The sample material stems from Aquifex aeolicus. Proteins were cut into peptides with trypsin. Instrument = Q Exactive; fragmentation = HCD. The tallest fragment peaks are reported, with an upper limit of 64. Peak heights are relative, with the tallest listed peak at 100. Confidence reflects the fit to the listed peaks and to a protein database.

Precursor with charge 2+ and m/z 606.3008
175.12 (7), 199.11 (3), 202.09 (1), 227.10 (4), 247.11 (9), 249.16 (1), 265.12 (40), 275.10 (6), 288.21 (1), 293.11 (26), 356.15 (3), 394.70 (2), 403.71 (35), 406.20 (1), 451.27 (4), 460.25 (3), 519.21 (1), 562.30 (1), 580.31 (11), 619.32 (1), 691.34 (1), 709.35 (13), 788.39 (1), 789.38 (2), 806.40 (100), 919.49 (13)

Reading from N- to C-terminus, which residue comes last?
Arginine (R)

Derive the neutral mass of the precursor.
1210.587 Da, which is the difference m/z − 1.00728 multiplied by 2.

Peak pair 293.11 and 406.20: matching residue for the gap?
Gap of 113.09 observed, consistent with residue mass 113.08 for leucine or isoleucine (L/I).

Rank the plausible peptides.
1. EYLPEEYLR (very strong, 99%)

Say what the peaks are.
y1: 175.12
internal-PE-CO: 199.11
internal-PE: 227.10
a2: 265.12
b2-H2O: 275.10
y2: 288.21
b2: 293.11
internal-PEE: 356.15
y6-H2O++: 394.70
y6++: 403.71
b3: 406.20
y3: 451.27
y7++: 460.25
internal-PEEY: 519.21
y4-H2O: 562.30
y4: 580.31
y5-H2O: 691.34
y5: 709.35
y6-H2O: 788.39
y6-NH3: 789.38
y6: 806.40
y7: 919.49

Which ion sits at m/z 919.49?
m/z: 919.49 | Ion: y7 | Description: the last 7 residues (LPEEYLR), charge 1+

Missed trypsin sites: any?
Missed sites: 0.